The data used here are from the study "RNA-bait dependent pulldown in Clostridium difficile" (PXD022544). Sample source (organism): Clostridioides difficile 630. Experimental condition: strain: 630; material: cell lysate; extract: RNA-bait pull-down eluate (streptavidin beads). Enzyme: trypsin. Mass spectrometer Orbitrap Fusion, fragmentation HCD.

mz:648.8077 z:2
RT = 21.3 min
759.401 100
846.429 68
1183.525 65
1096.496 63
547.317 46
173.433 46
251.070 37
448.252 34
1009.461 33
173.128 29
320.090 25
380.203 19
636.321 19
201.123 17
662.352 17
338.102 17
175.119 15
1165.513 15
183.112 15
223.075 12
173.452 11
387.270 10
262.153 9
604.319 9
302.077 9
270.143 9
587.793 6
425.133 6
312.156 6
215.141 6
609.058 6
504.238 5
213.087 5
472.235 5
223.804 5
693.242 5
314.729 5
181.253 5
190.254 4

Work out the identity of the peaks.
175.119 [y1 +R]; 262.153 [y2 +S]; 448.252 [y4 +SV]; 547.317 [y5 +V]; 662.352 [y6 +D]; 759.401 [y7 +P]; 380.203 [y7^2+]; 846.429 [y8 +S]; 1009.461 [y9 +M(+31.99)]; 1096.496 [y10 +S]; 1183.525 [y11 +S]; 201.123 [b2 +IS]; 1165.513 [y11-18]; 183.112 [b2-18]; 270.143 [b3-18]; 173.128 [a2]; 213.087 [internal PD]; 223.075 [internal SM(+31.99)-28]; 251.070 [internal SM(+31.99)]; 312.156 [internal PDV]; 320.090 [internal SSM(+31.99)-18]; 338.102 [internal SSM(+31.99)]; 425.133 [internal SSM(+31.99)S]

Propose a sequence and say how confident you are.
* ISSM(+31.99)SPDVSVSR, very likely, 90%

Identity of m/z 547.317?
m/z 547.317 is labelled y5, which refers to the last 5 residues (VSVSR), charge 1+.

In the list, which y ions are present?
y1, y2, y4, y5, y6, y7, y8, y9, y10 and y11.

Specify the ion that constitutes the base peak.
At m/z 759.401: y7, corresponding to the last 7 residues (PDVSVSR), charge 1+.

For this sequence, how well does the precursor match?
Calculated m/z: 648.8086; error: -1.5 ppm.